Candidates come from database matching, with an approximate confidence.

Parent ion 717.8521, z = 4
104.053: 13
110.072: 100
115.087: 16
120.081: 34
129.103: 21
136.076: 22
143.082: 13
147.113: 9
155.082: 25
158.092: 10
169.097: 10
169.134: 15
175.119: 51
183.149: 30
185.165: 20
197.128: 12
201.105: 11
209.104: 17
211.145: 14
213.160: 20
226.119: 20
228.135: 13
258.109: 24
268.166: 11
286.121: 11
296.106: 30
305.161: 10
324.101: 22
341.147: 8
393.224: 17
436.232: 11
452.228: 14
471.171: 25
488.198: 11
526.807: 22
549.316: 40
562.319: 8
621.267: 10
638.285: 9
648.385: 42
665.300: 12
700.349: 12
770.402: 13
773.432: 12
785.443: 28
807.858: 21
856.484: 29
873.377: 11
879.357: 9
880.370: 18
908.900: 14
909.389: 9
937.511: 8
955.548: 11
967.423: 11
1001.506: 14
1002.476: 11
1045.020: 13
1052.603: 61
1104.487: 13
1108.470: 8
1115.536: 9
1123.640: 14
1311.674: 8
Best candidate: C[Carbamidomethyl]YFVPISPDEDSKYDVNPAIINRR
Chance of being right: 0.90
Next best: nothing close
Formula: C127H194N34O40S | Matched intensity: 21% | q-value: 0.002 | Species: Neurospora crassa | Neutral mass: 2867.379 Da
Fragment assignments: y1 175.119 | F immonium 120.081 | a2 296.106 | b3 471.171 | Y immonium 136.076 | b2 324.101 | b15^2 908.900 | y17^2 1001.506 | y18^2 1045.020 | y13^2 773.432 | y1-NH3 158.092

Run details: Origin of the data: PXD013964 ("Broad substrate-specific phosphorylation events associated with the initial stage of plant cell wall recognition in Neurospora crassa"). Species: Neurospora crassa. Mycelia lysed, reduced, alkylated, trypsin digested, C18 desalted; 200 µg peptides enriched for phosphopeptides by Fe3+-NTA IMAC; label-free LC-MS/MS on Q Exactive (HF) for global and phospho-proteome. The sample: strain: FGSC 2489; genotype: wild type; medium: Vogel's salts, pre-grown on 2% sucrose; treatment: D-galacturonic acid + L-rhamnose; dose: 1 mM each; time: 2 minute. Enzyme used for proteolysis: trypsin.